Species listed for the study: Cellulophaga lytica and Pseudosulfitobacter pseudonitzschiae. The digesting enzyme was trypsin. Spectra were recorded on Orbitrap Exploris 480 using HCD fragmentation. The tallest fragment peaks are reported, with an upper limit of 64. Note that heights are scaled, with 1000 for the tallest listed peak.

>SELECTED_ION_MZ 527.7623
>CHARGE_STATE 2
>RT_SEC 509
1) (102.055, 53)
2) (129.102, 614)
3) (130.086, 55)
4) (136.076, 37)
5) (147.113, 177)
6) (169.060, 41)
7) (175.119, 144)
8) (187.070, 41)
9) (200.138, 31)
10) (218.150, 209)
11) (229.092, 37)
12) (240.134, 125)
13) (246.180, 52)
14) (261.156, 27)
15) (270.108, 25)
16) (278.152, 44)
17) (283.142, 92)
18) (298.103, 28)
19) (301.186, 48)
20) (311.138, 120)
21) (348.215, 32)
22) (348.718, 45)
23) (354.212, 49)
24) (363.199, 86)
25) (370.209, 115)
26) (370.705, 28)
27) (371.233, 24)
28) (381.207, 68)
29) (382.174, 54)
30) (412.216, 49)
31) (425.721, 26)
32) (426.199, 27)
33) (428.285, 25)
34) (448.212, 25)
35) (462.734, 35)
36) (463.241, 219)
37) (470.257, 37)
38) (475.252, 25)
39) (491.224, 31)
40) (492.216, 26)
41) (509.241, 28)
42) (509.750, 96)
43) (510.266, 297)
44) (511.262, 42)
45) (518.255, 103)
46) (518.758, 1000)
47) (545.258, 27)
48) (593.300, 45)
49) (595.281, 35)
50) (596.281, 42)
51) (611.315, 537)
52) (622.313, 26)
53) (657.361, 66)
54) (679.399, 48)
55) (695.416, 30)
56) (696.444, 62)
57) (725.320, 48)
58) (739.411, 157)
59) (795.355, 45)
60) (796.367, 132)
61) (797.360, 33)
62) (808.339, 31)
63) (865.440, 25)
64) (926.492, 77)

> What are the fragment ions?
518.758 = precursor-H2O++; 611.315 = y5; 510.266 = y4; 463.241 = y8++; 739.411 = y6; 175.119 = y1; 370.209 = y6++; 363.199 = y3; 102.055 = a1; 593.300 = y5-H2O; 187.070 = b2; 169.060 = b2-H2O; 298.103 = b3-H2O; 545.258 = b5; 426.199 = b4-H2O; 425.721 = y7-H2O++

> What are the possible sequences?
EGEKTFSTR
ID confidence: 0.99
Not ruled out: none found